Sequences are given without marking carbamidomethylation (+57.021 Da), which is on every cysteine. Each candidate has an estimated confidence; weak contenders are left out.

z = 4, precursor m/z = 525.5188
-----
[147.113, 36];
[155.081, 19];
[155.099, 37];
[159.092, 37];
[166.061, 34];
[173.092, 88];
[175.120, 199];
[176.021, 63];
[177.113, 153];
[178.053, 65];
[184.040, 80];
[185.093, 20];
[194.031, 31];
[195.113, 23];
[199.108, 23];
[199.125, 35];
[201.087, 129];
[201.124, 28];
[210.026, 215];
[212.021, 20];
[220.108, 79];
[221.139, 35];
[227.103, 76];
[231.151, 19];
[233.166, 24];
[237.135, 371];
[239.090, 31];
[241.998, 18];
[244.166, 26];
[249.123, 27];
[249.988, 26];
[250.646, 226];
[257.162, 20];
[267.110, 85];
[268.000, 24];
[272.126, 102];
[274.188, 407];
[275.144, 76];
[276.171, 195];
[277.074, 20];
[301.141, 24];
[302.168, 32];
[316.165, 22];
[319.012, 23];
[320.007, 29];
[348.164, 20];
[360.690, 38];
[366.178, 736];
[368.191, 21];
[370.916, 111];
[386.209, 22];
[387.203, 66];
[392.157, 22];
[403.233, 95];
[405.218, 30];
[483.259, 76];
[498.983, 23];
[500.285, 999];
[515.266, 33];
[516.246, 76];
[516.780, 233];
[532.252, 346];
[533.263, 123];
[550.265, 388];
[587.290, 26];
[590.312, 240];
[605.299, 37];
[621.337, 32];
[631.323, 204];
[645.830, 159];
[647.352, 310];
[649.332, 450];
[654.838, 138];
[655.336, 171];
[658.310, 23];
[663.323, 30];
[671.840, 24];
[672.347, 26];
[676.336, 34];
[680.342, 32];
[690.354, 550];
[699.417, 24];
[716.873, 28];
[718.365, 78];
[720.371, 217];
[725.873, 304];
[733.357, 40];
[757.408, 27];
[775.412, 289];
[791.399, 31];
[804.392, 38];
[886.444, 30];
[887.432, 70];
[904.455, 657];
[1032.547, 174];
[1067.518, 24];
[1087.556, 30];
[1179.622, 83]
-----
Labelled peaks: 173.092 [int. AE-CO]; 175.120 [y1]; 185.093 [int. PS]; 199.108 [int. EP-CO]; 201.087 [int. AE]; 227.103 [int. EP]; 237.135 [b2]; 250.646 [y4^2]; 257.162 [y2-NH3]; 267.110 [int. HE]; 272.126 [int. AAE]; 274.188 [y2]; 276.171 [int. FK]; 316.165 [b6-H2O^2]; 348.164 [b3-H2O]; 360.690 [b7^2]; 366.178 [b3]; 386.209 [y3-NH3]; 387.203 [b8-H2O^2]; 403.233 [y3]; 405.218 [int. EFK]; 483.259 [y4-NH3]; 500.285 [y4]; 516.780 [y8^2]; 532.252 [b5-H2O]; 550.265 [b5]; 590.312 [y9^2]; 621.337 [a6]; 631.323 [b6-H2O]; 645.830 [y10-H2O^2]; 647.352 [y5]; 649.332 [b6]; 654.838 [y10^2]; 655.336 [y10^2 isotope]; 690.354 [y11^2]; 716.873 [y12-H2O^2]; 720.371 [b7]; 725.873 [y12^2]; 757.408 [y6-H2O]; 775.412 [y6]; 886.444 [y7-H2O]; 887.432 [y7-NH3]; 904.455 [y7]; 1032.547 [y8]; 1067.518 [b10]; 1179.622 [y9]
Match: VHEPSVAAEFKEQFPEVR
Estimated confidence: 0.99
Modified residues: none
Elemental formula: C95H143N25O29
Calculated monoisotopic mass: 2098.0484 Da
Explained intensity: 80%
Cleavages seen: 15 of 17
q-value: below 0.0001
Stretches of unproven order: V1-H2, P4-S5

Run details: Digested with trypsin. The instrument in this experiment was Q Exactive.